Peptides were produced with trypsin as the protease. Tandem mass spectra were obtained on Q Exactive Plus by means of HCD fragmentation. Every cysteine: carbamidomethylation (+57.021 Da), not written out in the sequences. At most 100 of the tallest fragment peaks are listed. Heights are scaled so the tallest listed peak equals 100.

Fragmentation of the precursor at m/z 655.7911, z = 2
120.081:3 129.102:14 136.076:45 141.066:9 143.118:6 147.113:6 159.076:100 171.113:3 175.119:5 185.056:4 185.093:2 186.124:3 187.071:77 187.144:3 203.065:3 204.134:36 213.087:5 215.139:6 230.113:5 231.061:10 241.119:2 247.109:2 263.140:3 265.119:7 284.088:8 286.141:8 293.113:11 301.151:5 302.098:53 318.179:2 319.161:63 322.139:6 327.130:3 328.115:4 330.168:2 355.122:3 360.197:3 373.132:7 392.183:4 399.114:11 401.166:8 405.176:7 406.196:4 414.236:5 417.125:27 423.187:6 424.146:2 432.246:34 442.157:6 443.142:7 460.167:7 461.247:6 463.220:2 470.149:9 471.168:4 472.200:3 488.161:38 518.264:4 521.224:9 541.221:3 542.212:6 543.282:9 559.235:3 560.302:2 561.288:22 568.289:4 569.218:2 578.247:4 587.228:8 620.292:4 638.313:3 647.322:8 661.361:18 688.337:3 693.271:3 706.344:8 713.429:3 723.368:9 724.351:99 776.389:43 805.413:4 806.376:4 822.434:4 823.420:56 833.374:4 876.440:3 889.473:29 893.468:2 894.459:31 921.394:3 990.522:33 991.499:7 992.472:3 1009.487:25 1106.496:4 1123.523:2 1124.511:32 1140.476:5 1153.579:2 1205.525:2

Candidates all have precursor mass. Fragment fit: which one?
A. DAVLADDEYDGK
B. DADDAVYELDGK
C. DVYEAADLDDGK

Select B (DADDAVYELDGK). The counts of b and y ions that match are 6 for A, 15 for B and 4 for C.

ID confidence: firm
What each peak is:
159.076 a2
724.351 y6
187.071 b2
319.161 y3
823.420 y7
302.098 b3
136.076 immonium Y
488.161 b5
204.134 y2
432.246 y4
1124.511 y10
894.459 y8
417.125 b4
1009.487 y9
561.288 y5
129.102 y1-H2O
293.113 internal YE
399.114 b4-H2O
231.061 internal DD
521.224 internal YELD
543.282 y5-H2O
470.149 b5-H2O
706.344 y6-H2O
587.228 b6
401.166 internal DDAV
284.088 b3-H2O
286.141 internal DAV
460.167 a5
373.132 internal ADDA
265.119 internal YE-CO
143.118 internal AV-CO
147.113 y1
414.236 y4-H2O
301.151 y3-H2O
805.413 y7-H2O
1106.496 y10-H2O
392.183 internal VYE
406.196 internal YEL
186.124 y2-H2O
171.113 internal AV
263.140 internal VY
203.065 internal DD-CO
559.235 a6
876.440 y8-H2O
463.220 internal AVYE
569.218 b6-H2O